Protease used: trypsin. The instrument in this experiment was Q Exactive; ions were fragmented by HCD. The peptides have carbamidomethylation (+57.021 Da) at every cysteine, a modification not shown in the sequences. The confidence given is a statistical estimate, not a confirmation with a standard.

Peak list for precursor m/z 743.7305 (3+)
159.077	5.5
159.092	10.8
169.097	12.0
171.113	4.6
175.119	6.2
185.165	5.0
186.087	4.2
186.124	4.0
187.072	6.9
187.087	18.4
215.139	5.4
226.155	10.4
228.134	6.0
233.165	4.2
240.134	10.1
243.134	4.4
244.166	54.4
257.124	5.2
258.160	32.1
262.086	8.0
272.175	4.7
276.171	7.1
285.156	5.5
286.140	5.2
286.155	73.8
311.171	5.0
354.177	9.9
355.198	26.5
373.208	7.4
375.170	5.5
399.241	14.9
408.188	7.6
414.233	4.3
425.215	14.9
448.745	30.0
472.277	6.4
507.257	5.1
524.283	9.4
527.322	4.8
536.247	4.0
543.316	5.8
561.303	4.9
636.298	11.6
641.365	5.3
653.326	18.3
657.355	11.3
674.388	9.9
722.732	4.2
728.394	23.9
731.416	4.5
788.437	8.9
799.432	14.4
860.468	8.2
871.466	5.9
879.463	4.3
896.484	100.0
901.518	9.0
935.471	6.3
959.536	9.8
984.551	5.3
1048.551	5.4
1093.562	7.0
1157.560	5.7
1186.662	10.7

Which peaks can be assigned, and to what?
244.166 -> y2 +PK | 373.208 -> y3 +E | 472.277 -> y4 +V | 543.316 -> y5 +A | 657.355 -> y6 +N | 728.394 -> y7 +A | 799.432 -> y8 +A | 896.484 -> y9 +P | 448.745 -> y9²⁺ | 1157.560 -> y12 +GGM(+15.99) | 286.155 -> b2 +VW | 399.241 -> b3 +I | 860.468 -> b7 | 959.536 -> b8 +V | 1186.662 -> b11 +LGG | 879.463 -> b17²⁺ | 226.155 -> y2-H2O | 355.198 -> y3-H2O | 1093.562 -> y12-CH4SO | 258.160 -> a2 | 159.077 -> GE-CO internal | 169.097 -> PA internal | 171.113 -> LG internal | 186.087 -> AN internal | 186.124 -> KG internal | 187.072 -> GE internal | 228.134 -> LGG internal | 240.134 -> PAA internal | 257.124 -> AAN internal | 262.086 -> GGM(+15.99) internal | 276.171 -> FK internal | 285.156 -> NAV internal | 286.140 -> GEV internal | 354.177 -> PAAN internal | 375.170 -> LGGM(+15.99) internal | 414.233 -> KGEV internal | 425.215 -> PAANA internal | 524.283 -> PAANAV internal | 159.092 -> imm. W

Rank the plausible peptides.
* VWIFKGEVLGGM(+15.99)PAANAVEPK, probability 99%

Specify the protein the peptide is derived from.
Small ribosomal subunit protein uS3 (rpsC, B6EPT1), residues 200 to 220.

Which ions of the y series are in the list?
y2, y3, y4, y5, y6, y7, y8, y9 and y12.

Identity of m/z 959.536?
What appears at m/z 959.536 is b8, namely the first 8 residues (VWIFKGEV), charge 1+.